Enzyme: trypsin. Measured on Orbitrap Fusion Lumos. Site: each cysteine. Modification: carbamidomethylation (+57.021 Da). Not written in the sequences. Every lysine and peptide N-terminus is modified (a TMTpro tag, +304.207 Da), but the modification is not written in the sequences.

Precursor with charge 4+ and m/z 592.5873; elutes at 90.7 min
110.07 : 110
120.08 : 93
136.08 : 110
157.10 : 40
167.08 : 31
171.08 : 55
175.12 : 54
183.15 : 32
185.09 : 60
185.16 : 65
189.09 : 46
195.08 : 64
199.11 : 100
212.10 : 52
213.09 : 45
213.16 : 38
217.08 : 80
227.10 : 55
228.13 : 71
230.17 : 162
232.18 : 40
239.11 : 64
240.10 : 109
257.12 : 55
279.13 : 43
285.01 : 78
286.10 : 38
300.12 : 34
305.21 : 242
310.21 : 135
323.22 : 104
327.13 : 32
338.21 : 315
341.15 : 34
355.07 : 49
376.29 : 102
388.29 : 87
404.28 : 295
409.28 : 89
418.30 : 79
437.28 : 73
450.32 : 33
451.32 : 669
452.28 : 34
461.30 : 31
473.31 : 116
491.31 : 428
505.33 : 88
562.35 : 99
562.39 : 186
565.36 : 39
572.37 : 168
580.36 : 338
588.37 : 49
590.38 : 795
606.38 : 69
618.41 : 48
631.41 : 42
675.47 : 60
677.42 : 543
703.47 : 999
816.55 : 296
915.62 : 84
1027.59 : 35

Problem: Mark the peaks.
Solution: {"y(1) +K": 451.32, "y(2) +E": 580.36, "y(3) +P": 677.42, "b(1) +V": 404.28, "b(2) +S": 491.31, "b(3) +V": 590.38, "b(4) +L": 703.47, "b(5) +I": 816.55, "b(6) +V": 915.62, "y(2)-H2O": 562.35, "b(2)-H2O": 473.31, "b(3)-H2O": 572.37, "a(1)": 376.29, "a(3)": 562.39, "a(4)": 675.47, "internal-TS-H2O": 171.08, "internal-DP-CO": 185.09, "internal-VL-CO": 185.16, "internal-TS": 189.09, "internal-PE-CO": 199.11, "internal-DP": 213.09, "internal-VL": 213.16, "internal-TD": 217.08, "internal-PE": 227.10, "internal-VQ": 228.13, "internal-QQ": 257.12, "internal-SDP": 300.12, "cleaved tag": 305.21}

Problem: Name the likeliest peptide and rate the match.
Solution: VSVLIVQQTDTSDPEK
Estimated probability: 99%

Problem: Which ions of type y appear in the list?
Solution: y1, y2 and y3.

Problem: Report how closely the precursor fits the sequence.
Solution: Expected m/z 592.5870; deviation +0.5 ppm.